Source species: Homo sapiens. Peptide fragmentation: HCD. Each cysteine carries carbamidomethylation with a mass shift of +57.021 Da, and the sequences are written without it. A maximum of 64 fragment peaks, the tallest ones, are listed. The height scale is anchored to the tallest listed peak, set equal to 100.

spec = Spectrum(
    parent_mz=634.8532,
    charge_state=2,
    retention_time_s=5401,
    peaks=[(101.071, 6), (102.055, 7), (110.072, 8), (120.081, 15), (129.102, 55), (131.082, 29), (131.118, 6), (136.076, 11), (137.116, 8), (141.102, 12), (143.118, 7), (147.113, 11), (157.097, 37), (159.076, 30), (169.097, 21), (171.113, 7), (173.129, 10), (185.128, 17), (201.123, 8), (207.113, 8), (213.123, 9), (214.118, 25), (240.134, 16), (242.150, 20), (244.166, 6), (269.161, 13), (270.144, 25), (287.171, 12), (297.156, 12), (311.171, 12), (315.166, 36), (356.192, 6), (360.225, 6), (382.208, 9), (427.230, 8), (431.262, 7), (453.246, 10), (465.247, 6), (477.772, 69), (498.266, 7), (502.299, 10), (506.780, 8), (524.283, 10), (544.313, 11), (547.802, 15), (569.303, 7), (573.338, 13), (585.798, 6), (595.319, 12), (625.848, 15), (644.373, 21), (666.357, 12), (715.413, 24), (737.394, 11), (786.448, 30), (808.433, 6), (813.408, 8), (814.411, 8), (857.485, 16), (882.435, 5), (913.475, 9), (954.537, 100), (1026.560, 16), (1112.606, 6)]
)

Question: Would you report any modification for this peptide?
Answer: Negative.

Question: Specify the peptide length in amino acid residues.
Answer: 16 amino acid residues.

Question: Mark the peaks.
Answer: 129.102: a2 | 131.082: internal-GT-CO | 141.102: internal-PA-CO | 147.113: y1 | 157.097: b2 | 159.076: internal-GT | 169.097: internal-PA | 201.123: y2-NH3 | 214.118: b3 | 240.134: internal-PAA | 270.144: internal-TPA | 287.171: a4 | 297.156: b4-H2O | 311.171: internal-PAAA | 315.166: b4 | 360.225: y4 | 382.208: internal-PAAAA | 431.262: y5 | 453.246: internal-PAAAAA | 465.247: b6-H2O | 477.772: y12^2 | 502.299: y6 | 547.802: y14-H2O^2 | 573.338: y7 | 625.848: precursor-H2O^2 | 644.373: y8 | 715.413: y9 | 786.448: y10 | 857.485: y11 | 954.537: y12 | 1112.606: y14

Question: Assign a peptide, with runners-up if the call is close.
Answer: GVGTPAAAAAAAAAAK 0.99

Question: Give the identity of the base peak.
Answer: m/z 954.537: y12, the last 12 residues (PAAAAAAAAAAK), charge 1+.

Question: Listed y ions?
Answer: y1, y4, y5, y6, y7, y8, y9, y10, y11, y12 and y14.

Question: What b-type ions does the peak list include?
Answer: b2, b3 and b4.